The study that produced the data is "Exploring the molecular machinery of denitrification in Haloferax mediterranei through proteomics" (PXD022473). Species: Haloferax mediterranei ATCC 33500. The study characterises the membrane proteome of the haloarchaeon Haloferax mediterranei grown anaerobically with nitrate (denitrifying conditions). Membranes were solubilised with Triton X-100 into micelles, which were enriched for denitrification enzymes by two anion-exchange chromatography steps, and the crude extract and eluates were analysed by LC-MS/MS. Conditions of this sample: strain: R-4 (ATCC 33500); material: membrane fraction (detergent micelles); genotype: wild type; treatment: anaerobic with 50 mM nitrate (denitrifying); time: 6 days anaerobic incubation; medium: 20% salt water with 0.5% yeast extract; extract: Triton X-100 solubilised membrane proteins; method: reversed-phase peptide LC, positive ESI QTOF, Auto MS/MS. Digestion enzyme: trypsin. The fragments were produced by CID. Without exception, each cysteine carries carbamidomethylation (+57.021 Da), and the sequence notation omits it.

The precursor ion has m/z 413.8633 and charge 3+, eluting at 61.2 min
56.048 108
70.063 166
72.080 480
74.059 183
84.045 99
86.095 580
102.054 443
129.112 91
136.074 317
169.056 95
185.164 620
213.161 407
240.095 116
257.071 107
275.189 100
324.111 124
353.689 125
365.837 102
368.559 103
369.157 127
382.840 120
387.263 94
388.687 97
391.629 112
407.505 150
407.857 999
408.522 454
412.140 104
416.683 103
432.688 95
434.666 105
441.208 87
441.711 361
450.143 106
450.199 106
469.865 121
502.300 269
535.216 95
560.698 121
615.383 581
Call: no reliable match